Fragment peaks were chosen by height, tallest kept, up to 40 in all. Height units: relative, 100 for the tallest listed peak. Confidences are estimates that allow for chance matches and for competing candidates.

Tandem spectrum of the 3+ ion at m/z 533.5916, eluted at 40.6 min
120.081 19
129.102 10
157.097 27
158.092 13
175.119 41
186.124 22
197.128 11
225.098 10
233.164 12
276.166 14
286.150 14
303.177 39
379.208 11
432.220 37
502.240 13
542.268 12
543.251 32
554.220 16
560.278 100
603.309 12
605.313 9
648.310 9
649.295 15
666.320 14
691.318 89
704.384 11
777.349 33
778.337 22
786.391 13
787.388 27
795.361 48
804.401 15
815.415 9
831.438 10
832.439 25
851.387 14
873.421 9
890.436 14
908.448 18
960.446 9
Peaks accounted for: 175.12 y1+ | 303.18 y2+ | 432.22 y3+ | 560.28 y4+ | 691.32 y5+ | 804.40 y6+ | 379.21 b3+ | 666.32 b6+ | 795.36 b7+ | 908.45 b8+ | 158.09 y1-NH3+ | 286.15 y2-NH3+ | 542.27 y4-H2O+ | 543.25 y4-NH3+ | 786.39 y6-H2O+ | 648.31 b6-H2O+ | 649.30 b6-NH3+ | 777.35 b7-H2O+ | 778.34 b7-NH3+ | 890.44 b8-H2O+ | 225.10 internal-HS
Suggested sequence: QIHSAEELMQEQR 99%
PTMs: none
Theoretical neutral mass: 1597.7519 Da
Error: +0.7 ppm
Share of listed intensity explained: 68%

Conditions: Material from Dicentrarchus labrax was analysed. Experimental condition: material: liver; time: 85 days of feeding. The digestion used trypsin. The instrument in this experiment was Q Exactive.